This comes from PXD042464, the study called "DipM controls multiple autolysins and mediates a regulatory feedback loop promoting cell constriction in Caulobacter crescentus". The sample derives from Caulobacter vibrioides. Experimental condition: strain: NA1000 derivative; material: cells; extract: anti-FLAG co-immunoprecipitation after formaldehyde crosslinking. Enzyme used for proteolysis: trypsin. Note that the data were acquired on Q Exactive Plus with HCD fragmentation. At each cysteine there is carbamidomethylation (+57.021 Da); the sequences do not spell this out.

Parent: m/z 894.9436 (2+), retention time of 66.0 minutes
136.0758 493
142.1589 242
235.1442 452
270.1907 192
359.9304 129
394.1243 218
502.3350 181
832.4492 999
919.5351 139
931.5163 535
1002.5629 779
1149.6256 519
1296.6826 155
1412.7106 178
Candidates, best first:
  VYDDFFAVSQDLITR, probability 90%
Modifications: none; Backbone bonds with an ion: 6 of 14; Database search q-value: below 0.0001; Protein: Serine protease, peptidase family S9A (CCNA_03802, A0A0H3CD87); Precursor neutral mass: 1787.873 Da
Interpreted peaks: Imm-Y at 136.0758; a2 at 235.1442; int YDD at 394.1243; y4 at 502.3350; y7 at 832.4492; y8 at 931.5163; y9 at 1002.5629; y10 at 1149.6256; y11 at 1296.6826